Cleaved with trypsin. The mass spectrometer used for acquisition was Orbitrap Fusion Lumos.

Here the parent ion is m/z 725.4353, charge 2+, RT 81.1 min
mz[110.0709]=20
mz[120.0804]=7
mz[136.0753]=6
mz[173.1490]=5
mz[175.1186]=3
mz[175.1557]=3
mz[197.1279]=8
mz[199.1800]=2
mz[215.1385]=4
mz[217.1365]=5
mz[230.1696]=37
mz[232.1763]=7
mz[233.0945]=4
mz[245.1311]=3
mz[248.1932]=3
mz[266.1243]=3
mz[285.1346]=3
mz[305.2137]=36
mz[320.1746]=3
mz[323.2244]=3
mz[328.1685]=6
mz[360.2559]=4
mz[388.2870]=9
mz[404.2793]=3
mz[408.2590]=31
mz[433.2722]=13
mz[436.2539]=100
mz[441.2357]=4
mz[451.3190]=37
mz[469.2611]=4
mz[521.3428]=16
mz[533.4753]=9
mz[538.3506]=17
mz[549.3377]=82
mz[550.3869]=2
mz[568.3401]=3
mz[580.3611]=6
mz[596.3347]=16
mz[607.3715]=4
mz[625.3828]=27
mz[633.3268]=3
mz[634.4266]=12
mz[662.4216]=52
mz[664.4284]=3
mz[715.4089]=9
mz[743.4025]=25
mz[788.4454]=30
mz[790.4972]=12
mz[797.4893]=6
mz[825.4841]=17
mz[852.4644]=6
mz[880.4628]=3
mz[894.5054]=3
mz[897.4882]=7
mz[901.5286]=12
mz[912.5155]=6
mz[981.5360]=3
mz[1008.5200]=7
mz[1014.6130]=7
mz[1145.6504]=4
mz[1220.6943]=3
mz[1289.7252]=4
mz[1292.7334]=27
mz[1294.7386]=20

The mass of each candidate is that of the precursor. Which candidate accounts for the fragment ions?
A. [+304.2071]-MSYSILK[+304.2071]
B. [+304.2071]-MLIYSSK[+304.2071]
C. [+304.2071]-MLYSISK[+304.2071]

Selected: B, [+304.2071]-MLIYSSK[+304.2071]. Matches (b and y ions) = 3 for A, 11 for B and 7 for C.

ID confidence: 90%
Could also be: [+304.2071]-MLLYSSK[+304.2071] - 5%
Assigned peaks, taking the likeliest candidate: 136.0753 imm Y | 305.2137 tag ion | 408.2590 a1 | 436.2539 b1 | 451.3190 y1 | 521.3428 a2 | 538.3506 y2 | 549.3377 b2 | 607.3715 y3-H2O | 625.3828 y3 | 634.4266 a3 | 662.4216 b3 | 788.4454 y4 | 797.4893 a4 | 825.4841 b4 | 894.5054 b5-H2O | 901.5286 y5 | 912.5155 b5 | 981.5360 b6-H2O | 1014.6130 y6
Further peaks fit a co-eluting peptide: [+304.2071]-QYFHQLQEMNVK[+304.2071], 3+, precursor 725.06. Ions: 550.3869 y2 | 596.3347 b2 | 664.4284 y3 | 743.4025 b3 | 880.4628 b4 | 1008.5200 b5